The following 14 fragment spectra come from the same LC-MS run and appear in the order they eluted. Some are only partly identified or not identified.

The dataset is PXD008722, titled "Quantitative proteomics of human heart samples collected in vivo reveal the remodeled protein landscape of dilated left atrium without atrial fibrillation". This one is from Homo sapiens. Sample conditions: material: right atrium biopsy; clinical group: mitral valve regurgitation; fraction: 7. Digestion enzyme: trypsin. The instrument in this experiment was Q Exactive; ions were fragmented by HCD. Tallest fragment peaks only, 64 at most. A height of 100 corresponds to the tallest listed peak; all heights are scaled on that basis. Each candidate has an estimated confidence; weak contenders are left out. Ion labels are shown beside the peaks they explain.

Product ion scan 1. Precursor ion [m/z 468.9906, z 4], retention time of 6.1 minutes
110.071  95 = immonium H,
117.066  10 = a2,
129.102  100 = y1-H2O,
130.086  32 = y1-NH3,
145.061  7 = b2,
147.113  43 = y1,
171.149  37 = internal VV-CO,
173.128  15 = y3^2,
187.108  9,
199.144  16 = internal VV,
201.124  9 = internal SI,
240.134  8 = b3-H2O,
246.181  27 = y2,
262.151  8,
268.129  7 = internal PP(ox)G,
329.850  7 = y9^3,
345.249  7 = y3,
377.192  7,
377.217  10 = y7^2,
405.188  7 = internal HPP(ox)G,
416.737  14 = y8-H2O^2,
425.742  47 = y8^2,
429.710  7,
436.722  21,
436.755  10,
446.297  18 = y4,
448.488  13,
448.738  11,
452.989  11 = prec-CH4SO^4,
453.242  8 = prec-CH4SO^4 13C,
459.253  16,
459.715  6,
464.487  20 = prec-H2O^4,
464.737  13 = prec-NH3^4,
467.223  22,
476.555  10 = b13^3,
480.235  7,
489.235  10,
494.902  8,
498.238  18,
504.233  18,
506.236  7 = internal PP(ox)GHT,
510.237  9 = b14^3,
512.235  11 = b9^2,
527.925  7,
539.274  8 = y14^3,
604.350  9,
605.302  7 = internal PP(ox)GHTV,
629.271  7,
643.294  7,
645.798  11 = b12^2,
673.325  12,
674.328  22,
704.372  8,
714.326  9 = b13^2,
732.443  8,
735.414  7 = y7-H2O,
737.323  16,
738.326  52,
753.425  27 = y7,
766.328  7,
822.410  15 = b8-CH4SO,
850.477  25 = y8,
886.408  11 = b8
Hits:
* GSIKEM(ox)SHHPP(ox)GHTVVK (leaning)

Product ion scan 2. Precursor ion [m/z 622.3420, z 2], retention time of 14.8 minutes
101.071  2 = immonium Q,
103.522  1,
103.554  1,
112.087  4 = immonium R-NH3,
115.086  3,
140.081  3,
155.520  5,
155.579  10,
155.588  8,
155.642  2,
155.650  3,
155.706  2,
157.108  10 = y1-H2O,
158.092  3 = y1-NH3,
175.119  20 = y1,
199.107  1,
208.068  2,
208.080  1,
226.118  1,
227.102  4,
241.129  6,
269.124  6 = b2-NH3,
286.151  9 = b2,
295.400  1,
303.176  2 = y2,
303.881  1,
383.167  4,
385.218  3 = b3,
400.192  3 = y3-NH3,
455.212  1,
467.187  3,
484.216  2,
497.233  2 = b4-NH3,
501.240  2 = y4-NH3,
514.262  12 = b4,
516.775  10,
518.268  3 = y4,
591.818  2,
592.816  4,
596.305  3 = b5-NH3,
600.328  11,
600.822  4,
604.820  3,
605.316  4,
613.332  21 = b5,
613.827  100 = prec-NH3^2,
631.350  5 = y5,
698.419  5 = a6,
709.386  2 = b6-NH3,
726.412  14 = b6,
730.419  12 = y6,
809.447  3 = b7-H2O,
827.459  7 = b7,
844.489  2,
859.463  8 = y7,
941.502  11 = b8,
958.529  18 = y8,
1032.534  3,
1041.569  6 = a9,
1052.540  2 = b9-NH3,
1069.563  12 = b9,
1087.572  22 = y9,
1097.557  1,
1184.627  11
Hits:
* RQ(deam)VEVLTNQR (confident)
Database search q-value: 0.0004; Protein match: Desmin (DES, P17661); Location: 164-173

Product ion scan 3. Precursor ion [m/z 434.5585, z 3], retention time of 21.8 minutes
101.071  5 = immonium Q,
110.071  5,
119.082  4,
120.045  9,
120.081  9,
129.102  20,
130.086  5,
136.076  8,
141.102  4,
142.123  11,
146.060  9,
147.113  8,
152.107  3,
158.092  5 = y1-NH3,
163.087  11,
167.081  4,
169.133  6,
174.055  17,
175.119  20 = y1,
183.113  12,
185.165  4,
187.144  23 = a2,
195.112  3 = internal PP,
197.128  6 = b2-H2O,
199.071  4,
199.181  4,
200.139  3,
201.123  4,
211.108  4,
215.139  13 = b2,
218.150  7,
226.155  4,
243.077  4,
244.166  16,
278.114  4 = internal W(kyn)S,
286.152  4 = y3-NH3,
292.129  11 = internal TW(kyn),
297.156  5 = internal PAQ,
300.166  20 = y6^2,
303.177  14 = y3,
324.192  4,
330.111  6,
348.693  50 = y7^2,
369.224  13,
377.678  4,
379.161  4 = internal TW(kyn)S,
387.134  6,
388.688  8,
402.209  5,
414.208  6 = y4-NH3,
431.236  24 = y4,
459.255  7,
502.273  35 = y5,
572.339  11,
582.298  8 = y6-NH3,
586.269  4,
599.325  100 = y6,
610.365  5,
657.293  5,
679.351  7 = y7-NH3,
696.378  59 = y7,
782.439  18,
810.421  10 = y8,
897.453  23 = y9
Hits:
* ITW(kyn)SNPPAQGAR (fairly confident)
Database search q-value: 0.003; Protein match: Aspartate aminotransferase, cytoplasmic (GOT1, P17174); Location: 294-305

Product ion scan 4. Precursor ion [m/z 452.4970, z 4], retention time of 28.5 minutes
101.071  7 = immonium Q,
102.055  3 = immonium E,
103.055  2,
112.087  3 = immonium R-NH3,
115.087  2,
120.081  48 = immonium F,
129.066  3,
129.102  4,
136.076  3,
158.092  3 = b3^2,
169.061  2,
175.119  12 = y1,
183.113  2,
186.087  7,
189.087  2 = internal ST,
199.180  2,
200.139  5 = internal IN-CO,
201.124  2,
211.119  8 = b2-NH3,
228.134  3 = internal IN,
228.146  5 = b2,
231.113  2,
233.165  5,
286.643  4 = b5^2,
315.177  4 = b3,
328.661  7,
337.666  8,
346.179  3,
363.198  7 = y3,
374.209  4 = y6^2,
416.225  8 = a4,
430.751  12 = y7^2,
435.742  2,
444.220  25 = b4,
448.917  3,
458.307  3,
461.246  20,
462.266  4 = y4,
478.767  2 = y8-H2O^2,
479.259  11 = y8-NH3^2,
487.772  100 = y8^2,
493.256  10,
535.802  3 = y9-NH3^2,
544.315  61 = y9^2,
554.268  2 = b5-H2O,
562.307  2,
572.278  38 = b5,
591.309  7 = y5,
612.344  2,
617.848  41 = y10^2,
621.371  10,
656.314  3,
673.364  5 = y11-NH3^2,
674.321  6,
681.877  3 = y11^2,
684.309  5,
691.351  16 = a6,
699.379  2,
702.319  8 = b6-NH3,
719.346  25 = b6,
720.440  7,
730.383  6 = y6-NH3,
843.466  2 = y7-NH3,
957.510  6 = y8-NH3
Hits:
* ARSEQFINLREVSTR isolated at M+1 (confident)
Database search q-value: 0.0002; Protein match: Calpain-1 catalytic subunit (CAPN1, P07384); Location: 472-486

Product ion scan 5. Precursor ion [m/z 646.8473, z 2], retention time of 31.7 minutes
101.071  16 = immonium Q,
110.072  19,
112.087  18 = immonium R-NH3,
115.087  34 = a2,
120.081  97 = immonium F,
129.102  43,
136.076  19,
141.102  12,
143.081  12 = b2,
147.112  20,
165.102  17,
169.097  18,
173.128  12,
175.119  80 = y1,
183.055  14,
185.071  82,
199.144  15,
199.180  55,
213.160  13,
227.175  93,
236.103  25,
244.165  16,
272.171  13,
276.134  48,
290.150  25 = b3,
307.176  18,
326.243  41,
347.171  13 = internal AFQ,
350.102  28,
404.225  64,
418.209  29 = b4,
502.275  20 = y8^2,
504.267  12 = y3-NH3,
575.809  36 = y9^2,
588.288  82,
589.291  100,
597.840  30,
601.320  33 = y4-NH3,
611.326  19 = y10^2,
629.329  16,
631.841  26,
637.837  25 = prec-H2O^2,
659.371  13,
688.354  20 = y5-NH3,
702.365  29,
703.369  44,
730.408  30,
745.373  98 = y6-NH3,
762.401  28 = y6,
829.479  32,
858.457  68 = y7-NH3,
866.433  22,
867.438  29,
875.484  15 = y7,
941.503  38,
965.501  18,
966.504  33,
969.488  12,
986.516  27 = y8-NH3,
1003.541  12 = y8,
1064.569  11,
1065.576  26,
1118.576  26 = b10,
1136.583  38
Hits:
* AAFQLGSPW(kyn)RR (fairly confident)
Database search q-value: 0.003; Protein match: Aldehyde dehydrogenase, mitochondrial (ALDH2, P05091); Location: 85-95

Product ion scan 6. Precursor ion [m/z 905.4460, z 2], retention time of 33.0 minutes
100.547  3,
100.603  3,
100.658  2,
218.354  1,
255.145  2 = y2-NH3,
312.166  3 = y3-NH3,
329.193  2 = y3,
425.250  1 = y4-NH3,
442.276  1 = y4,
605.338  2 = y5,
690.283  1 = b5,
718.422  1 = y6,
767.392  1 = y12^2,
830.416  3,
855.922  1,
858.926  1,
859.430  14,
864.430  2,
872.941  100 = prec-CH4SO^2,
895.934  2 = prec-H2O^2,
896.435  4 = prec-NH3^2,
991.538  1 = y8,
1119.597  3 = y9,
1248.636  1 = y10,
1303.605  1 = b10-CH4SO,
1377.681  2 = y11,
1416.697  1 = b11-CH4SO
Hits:
* M(ox)QREEQC(cam)ILYLGPR isolated at M+1 (confident)
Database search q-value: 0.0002; Protein match: Peptidyl-prolyl cis-trans isomerase FKBP5 (FKBP5, Q13451); Location: 209-222

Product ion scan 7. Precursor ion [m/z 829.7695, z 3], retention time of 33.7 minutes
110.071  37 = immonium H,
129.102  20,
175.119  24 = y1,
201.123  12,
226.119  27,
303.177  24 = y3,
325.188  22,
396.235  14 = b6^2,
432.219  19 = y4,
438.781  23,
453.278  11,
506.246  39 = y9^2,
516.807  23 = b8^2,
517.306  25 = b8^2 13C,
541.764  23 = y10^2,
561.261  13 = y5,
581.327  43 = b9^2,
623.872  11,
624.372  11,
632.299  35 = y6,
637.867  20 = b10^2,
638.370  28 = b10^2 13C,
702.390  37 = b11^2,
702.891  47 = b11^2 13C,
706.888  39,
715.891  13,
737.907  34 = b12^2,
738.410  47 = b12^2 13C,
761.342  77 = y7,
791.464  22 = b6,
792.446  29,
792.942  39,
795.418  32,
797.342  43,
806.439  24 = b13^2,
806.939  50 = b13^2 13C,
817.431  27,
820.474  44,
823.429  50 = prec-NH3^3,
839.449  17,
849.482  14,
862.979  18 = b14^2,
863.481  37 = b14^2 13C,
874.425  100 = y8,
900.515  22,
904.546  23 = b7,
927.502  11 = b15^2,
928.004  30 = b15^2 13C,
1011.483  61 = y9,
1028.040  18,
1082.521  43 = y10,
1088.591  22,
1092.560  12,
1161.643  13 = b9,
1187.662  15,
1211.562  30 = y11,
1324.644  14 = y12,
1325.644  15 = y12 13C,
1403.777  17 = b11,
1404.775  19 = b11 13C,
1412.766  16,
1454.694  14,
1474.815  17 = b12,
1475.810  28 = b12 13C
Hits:
* KRLQQHIQELEAHLEAEEGAR isolated at M+2 (confident)
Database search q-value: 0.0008; Protein match: Myosin-14 (MYH14, Q7Z406); Location: 963-983

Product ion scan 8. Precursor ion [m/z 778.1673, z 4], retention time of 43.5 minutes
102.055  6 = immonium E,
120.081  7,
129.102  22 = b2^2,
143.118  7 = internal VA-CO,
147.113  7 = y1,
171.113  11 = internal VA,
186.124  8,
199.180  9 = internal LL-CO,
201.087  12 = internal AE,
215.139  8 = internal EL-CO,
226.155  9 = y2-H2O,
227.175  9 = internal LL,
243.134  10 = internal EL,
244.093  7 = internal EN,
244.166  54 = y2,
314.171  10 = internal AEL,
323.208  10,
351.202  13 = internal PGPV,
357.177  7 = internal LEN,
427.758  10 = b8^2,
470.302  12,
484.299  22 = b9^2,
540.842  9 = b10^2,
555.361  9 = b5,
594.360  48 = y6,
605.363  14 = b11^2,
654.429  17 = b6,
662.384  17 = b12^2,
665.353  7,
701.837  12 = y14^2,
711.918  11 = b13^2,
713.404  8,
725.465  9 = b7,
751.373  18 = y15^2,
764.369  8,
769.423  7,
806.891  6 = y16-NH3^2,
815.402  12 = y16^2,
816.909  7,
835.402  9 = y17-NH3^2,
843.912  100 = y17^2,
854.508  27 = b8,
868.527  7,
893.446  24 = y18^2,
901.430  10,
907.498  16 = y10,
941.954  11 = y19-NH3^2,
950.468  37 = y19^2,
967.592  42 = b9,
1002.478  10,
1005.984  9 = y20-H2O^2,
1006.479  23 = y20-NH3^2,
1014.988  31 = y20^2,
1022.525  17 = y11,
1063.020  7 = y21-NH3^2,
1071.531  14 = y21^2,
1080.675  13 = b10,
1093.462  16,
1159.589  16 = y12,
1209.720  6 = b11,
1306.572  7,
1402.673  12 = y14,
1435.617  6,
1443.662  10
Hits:
* KKQVAVAELLENVGQVNEHDGGAQPGPVPK isolated at M+1 (confident)
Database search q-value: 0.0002; Protein match: Wolframin (WFS1, O76024); Location: 192-221

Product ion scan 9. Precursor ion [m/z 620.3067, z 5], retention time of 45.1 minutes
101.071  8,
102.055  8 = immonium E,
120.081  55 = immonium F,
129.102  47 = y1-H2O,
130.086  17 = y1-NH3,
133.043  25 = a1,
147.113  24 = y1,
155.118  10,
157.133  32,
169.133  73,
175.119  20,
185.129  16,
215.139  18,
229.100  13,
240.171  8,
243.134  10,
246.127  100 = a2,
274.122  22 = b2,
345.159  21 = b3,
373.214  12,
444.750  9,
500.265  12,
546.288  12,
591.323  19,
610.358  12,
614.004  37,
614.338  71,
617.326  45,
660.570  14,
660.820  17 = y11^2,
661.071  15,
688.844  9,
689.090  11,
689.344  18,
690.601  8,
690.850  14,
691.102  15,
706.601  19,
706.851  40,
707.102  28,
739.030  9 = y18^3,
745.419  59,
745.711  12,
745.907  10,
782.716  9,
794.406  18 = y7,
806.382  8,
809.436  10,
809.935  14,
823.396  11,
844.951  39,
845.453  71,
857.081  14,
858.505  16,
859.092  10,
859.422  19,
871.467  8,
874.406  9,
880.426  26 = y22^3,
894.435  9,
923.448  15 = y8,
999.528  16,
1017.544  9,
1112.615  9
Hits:
* C(cam)LALATHDNPLRREEM(ox)HLEDSANFIK isolated at M+1 (fairly confident)
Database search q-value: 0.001; Protein match: Sarcoplasmic/endoplasmic reticulum calcium ATPase 2 (ATP2A2, P16615); Location: 560-585

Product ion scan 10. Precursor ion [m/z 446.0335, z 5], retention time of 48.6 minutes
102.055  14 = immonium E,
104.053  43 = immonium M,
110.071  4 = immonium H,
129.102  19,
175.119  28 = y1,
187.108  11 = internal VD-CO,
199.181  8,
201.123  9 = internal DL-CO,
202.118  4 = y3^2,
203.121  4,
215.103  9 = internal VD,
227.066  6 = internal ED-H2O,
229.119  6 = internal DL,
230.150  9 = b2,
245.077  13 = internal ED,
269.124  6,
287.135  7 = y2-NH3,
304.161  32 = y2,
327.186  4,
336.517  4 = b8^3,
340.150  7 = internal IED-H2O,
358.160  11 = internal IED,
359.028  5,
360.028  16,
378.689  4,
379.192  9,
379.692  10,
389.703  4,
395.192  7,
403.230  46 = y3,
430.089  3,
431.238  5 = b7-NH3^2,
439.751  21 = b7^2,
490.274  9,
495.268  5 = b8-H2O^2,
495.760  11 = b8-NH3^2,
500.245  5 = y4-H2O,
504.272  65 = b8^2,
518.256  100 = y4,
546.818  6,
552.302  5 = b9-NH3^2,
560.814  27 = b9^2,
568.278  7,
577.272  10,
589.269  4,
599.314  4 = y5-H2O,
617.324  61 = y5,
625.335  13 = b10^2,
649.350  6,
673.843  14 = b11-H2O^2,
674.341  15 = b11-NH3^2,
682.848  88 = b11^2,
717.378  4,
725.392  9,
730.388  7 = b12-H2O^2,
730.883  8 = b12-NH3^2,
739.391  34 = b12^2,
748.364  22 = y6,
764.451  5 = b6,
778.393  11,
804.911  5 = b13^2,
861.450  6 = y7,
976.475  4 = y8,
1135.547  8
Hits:
* TKHRLQNEIEDLMVDVER isolated at M+1 (confident)
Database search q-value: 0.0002

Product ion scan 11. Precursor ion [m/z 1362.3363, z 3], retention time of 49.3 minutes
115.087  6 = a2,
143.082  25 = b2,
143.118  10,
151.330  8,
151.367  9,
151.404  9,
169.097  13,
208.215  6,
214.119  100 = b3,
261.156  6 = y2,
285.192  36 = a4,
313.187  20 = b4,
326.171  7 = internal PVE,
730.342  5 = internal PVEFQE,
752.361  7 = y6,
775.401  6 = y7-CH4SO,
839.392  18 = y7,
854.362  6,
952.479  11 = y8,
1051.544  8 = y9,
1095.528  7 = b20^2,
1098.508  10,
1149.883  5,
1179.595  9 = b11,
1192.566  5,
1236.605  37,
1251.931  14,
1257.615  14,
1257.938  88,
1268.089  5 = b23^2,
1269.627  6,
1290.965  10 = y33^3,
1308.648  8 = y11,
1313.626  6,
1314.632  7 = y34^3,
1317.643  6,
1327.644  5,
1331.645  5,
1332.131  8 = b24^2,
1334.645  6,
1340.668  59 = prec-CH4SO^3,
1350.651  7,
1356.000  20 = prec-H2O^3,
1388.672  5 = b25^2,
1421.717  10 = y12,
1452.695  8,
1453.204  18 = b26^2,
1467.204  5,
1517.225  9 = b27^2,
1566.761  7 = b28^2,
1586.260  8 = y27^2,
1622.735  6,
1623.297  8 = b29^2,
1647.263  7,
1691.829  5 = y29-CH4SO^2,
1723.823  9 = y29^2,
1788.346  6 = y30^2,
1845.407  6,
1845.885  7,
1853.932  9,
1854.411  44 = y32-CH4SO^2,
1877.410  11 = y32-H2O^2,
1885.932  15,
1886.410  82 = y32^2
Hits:
* AAAVPVEFQEHHLSEVQN(deam)MASEEKLEQVLSSM(ox)KENK isolated at M+1 (tentative)
* AAAVPVEFQEHHLSEVQ(deam)NMASEEKLEQVLSSM(ox)KENK isolated at M+1 (doubtful)
* AAAVPVEFQ(deam)EHHLSEVQNMASEEKLEQVLSSM(ox)KENK isolated at M+1 (doubtful)
Protein match: Isocitrate dehydrogenase [NAD] subunit beta, mitochondrial (IDH3B, O43837); Location: 73-108

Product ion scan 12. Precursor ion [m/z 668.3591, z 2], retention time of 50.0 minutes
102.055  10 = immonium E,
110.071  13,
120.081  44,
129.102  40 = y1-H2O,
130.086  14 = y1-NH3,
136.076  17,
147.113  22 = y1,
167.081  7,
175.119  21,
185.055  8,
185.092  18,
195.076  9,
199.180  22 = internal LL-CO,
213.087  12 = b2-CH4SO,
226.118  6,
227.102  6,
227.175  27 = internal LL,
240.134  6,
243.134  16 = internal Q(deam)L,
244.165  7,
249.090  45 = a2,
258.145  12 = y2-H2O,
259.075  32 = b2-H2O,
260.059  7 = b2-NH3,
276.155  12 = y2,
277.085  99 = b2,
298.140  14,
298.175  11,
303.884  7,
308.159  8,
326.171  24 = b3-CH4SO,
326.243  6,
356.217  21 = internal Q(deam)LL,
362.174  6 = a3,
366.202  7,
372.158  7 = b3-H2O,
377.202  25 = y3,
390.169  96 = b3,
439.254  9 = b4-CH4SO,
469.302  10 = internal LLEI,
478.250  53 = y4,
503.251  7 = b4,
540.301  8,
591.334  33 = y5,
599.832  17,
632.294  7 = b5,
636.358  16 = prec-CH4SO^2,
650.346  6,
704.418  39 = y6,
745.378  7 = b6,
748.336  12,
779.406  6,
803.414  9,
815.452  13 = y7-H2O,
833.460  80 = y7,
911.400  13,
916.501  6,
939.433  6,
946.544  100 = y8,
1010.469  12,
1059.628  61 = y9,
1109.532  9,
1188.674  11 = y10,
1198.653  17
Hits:
* M(ox)Q(deam)LLEIITTEK (confident)
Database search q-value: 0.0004; Protein match: Trifunctional enzyme subunit alpha, mitochondrial (HADHA, P40939); Location: 506-516

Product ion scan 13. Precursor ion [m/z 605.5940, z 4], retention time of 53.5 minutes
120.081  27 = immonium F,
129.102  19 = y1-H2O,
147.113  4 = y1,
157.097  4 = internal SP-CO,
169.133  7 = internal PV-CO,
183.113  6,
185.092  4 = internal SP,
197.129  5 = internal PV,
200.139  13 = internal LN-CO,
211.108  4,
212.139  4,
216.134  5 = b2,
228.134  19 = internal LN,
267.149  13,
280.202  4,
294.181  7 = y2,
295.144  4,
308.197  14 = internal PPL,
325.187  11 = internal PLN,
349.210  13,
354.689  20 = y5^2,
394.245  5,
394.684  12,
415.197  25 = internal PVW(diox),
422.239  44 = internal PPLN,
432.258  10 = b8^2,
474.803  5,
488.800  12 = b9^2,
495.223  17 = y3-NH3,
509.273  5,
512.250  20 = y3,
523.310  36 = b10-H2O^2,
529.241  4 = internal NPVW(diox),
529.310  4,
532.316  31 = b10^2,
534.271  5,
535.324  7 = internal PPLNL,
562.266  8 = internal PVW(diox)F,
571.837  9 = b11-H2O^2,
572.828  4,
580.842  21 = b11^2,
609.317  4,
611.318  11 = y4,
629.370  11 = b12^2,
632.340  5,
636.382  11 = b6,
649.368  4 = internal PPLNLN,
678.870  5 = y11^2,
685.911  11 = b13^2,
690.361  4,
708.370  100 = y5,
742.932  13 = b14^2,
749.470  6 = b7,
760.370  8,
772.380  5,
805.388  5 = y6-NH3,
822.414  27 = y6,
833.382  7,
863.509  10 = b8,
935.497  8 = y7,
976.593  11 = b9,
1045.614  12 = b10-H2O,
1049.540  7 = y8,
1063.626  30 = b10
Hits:
* SKVAHILNISPPLNLNPVW(diox)FK (fairly confident)
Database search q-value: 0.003; Protein match: Hydroxysteroid dehydrogenase-like protein 2 (HSDL2, Q6YN16); Location: 143-163

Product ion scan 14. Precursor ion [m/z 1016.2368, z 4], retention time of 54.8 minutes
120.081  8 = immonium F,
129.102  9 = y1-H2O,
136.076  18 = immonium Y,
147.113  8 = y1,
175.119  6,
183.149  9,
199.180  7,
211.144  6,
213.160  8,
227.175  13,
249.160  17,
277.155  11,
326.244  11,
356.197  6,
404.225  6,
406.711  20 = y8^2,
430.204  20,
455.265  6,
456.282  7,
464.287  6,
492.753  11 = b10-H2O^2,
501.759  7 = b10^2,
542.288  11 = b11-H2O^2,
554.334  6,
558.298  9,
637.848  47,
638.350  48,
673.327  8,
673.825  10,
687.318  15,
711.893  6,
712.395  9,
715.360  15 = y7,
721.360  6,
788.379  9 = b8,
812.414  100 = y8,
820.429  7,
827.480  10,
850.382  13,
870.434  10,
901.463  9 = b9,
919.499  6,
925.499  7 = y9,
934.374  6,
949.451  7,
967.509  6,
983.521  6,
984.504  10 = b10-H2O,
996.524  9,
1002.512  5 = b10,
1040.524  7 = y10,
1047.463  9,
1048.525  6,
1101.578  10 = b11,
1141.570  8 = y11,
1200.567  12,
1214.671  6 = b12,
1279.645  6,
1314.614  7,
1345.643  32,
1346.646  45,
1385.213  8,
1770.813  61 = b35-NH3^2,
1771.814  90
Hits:
* AASKDDSIITVLTGNGDYYSSGNDLTNFTDIPPGGVEEK isolated at M+1 (fairly confident)
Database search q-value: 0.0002; Protein match: Enoyl-CoA delta isomerase 2 (ECI2, O75521); Location: 178-216